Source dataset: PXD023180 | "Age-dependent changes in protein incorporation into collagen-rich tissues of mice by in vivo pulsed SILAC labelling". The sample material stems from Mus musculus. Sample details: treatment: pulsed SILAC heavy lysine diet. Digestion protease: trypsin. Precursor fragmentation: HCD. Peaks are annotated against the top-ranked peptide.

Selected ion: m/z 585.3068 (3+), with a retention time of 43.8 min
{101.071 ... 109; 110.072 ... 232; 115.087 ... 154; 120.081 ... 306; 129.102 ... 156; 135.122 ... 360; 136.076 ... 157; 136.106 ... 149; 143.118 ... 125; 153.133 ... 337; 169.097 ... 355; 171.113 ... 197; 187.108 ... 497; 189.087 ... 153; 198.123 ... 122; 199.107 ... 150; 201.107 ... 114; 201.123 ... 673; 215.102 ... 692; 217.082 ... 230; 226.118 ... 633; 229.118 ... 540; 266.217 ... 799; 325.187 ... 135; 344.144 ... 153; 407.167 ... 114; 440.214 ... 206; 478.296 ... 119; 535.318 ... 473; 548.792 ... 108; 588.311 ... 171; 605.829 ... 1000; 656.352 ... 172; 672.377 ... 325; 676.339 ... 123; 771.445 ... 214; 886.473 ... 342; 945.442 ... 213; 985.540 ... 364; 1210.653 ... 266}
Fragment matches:
153.13	y1
266.22	y2
478.30	y4
535.32	y5
672.38	y6
771.45	y7
886.47	y8
985.54	y9
1210.65	y11
605.83	y11^2
656.35	y12^2
215.10	b2
135.12	y1-H2O
136.11	y1-NH3
548.79	y10-NH3^2
187.11	a2
171.11	int(TP-CO)
189.09	int(DT-CO)
198.12	int(PQ-CO)
199.11	int(TP)
201.12	int(DI-CO)
217.08	int(DT)
226.12	int(PQ)
229.12	int(DI)
325.19	int(PQV)
344.14	int(DID)
407.17	int(HGPD)
440.21	int(PQVD)
676.34	int(PQVDVH)
101.07	imm Q
110.07	imm H
ID: VDIDTPQVDVHGPDLK(+6) (near certain)
PTMs: a heavy SILAC label on K16 | Calculated monoisotopic mass: 1752.8990 Da | Precursor error: -0.2 ppm | Protein match: AHNAK nucleoprotein (Ahnak, E9Q616) | Position in protein: 732-747 | Residues the ladder does not order: V1-D2, I3-D4, P6-Q7, P13-D14